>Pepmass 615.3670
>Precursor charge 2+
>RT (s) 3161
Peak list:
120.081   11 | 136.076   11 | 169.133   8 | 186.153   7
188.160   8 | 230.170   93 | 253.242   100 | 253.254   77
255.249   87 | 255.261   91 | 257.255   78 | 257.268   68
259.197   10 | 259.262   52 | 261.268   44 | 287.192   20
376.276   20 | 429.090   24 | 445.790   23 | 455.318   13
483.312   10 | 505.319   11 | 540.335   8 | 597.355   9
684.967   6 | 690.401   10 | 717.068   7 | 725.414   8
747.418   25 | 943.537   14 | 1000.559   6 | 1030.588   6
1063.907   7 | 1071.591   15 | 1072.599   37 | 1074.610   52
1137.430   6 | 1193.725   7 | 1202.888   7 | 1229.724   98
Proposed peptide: (tmt)-GPVGGQEK(tmt)
Confidence: 0.85
Mods: a TMT 6/10/11-plex tag on the N-terminus and a TMT 6/10/11-plex tag on K8
Chemical formula: C48[13C]8H94N12[15N]2O16
Error: +1.1 ppm
Intensity explained: 29%
Cleavages seen: 6 of 7
Source protein: Heat shock protein 4b (A0A3Q2DAN5)
Protein positions: 807-814
Species: Cyprinodon variegatus
Measured neutral mass: 1228.719 Da
Cleavage: one end was not made by the enzyme
Order taken from the database: P2-V3
Assignments: whole tag at 230.170, a1 at 259.197, b1 at 287.192, y1 at 376.276, a3 at 455.318, b3 at 483.312, y2 at 505.319, b4 at 540.335, b5 at 597.355, y4 at 690.401, b6 at 725.414, y5 at 747.418, y7 at 943.537, p at 1229.724

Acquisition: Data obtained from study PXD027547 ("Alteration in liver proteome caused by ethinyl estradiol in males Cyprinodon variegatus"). Sample from Cyprinodon variegatus. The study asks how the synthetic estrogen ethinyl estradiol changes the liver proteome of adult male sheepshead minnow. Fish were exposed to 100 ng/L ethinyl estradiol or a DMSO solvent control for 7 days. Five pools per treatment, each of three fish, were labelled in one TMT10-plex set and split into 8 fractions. Sample details: run type: fraction series; material: liver; sex: male; TMT mix: 5 ethinyl estradiol 100 ng/L pools and 5 solvent control (DMSO) pools; time: 7 days exposure. The protein sample was treated with trypsin for digestion. The experiment used LTQ Orbitrap Elite as its mass spectrometer.